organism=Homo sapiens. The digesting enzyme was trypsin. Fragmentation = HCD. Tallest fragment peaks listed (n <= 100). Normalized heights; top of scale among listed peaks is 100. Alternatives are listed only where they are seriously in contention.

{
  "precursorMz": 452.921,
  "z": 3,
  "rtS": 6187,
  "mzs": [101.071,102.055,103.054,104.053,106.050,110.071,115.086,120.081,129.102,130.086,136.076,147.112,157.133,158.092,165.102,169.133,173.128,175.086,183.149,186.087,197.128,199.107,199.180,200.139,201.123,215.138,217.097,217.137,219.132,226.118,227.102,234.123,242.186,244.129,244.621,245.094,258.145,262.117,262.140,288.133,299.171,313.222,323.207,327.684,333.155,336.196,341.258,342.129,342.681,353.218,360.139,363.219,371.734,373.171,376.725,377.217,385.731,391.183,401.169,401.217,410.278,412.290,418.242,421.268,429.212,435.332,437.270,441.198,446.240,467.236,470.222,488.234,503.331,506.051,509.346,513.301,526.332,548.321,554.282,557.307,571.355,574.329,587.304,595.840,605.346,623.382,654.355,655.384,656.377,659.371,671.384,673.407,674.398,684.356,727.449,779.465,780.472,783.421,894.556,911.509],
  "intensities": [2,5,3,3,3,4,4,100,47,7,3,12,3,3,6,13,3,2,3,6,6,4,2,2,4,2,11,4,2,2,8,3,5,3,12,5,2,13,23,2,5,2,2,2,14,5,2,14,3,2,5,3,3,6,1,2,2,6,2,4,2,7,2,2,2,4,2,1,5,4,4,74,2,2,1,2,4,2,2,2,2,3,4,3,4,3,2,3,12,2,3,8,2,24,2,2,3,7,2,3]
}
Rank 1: FNALKVPVPEDK
Match confidence: secure, 99%
Lower-ranked matches: n/a
Modifications: none | Elemental formula: C63H101N15O18 | Theoretical neutral mass: 1355.7449 Da | Intensity explained: 76% | Backbone bonds with an ion: 11 of 11 | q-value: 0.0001 | From protein: ATP synthase peripheral stalk subunit d, mitochondrial (ATP5PD, O75947) | Organism: Homo sapiens | Neutral mass: 1355.741 Da
Peak identities:
mz,ion
147.112,y_1 +K
262.140,y_2 +D
391.183,y_3 +E
488.234,y_4 +P
244.621,y_4++
587.304,y_5 +V
684.356,y_6 +P
342.681,y_6++
783.421,y_7 +V
911.509,y_8 +K
605.346,y_11++ +NAL
262.117,b_2 +FN
333.155,b_3 +A
446.240,b_4 +L
574.329,b_5 +K
673.407,b_6 +V
385.731,b_7++ +P
129.102,y_1-H2O
130.086,y_1-NH3
244.129,y_2-H2O
373.171,y_3-H2O
470.222,y_4-H2O
245.094,b_2-NH3
429.212,b_4-NH3
557.307,b_5-NH3
655.384,b_6-H2O
656.377,b_6-NH3
376.725,b_7-H2O++
377.217,b_7-NH3++
234.123,a_2
418.242,a_4
158.092,int. NA-CO
169.133,int. VP-CO
186.087,int. NA
197.128,int. VP
199.107,int. PE-CO
227.102,int. PE
242.186,int. LK
299.171,int. NAL
313.222,int. ALK
342.129,int. PED
412.290,int. ALKV
441.198,int. VPED
102.055,imm E
120.081,imm F